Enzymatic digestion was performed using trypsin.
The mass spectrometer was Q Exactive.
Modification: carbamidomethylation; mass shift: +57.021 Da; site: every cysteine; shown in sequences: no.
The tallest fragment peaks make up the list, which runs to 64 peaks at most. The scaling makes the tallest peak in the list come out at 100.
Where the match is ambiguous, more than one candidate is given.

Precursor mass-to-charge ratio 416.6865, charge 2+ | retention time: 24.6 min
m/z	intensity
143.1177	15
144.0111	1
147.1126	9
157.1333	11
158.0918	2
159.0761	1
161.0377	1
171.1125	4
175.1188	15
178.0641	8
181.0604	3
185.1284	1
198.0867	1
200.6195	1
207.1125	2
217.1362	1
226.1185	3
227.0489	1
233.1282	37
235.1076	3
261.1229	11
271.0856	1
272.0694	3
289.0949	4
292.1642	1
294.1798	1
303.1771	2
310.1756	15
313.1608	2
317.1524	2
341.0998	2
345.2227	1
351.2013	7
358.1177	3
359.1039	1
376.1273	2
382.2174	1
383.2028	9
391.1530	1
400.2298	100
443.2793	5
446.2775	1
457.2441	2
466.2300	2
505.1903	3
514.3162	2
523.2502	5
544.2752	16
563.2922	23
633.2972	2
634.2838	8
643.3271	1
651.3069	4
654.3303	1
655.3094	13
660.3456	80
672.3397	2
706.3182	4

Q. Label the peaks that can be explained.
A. [(175.1188, "y1 +R"), (303.1771, "y2 +Q"), (400.2298, "y3 +P"), (672.3397, "y6 +QGS"), (289.0949, "b2 +CQ"), (158.0918, "y1-17"), (382.2174, "y3-18"), (383.2028, "y3-17"), (654.3303, "y6-18"), (655.3094, "y6-17"), (271.0856, "b2-18"), (272.0694, "b2-17")]

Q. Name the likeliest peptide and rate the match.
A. CQGSPQR
Probability: 85%
Other possibilities: CQSGPQR, probability 5%

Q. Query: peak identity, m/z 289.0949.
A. The peak at m/z 289.0949 belongs to b2, i.e. the first 2 residues (CQ), charge 1+.

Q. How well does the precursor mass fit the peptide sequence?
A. The theoretical value, m/z 416.6901, yields a relative error of -8.7 ppm.